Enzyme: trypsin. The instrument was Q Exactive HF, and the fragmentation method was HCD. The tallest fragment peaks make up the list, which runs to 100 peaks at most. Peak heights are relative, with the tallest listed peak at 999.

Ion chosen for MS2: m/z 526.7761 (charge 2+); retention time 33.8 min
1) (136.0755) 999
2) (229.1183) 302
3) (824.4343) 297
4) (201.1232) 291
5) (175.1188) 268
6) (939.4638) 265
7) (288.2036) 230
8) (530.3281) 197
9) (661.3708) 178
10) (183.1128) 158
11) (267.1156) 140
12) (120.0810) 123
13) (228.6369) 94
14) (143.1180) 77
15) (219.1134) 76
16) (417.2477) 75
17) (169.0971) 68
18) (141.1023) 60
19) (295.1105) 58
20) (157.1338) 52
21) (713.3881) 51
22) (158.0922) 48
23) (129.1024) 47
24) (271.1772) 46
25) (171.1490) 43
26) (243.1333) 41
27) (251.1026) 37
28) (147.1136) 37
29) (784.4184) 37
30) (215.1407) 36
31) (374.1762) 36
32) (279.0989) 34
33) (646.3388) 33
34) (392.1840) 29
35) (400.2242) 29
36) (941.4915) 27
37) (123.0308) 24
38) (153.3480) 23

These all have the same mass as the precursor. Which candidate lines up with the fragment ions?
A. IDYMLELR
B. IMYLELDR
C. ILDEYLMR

Answer: A
Matched b and y fragment ions: 9 for A, 2 for B and 2 for C.

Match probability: 0.99
Peak assignments: 136.0755 imm(Y) | 158.0922 y1-NH3 | 175.1188 y1 | 201.1232 a2 | 215.1407 internal-LE-CO | 229.1183 b2 | 243.1333 internal-LE | 251.1026 internal-DY-CO | 267.1156 internal-YM-CO | 271.1772 y2-NH3 | 279.0989 internal-DY | 288.2036 y2 | 295.1105 internal-YM | 374.1762 b3-H2O | 392.1840 b3 | 400.2242 y3-NH3 | 417.2477 y3 | 530.3281 y4 | 661.3708 y5 | 824.4343 y6 | 939.4638 y7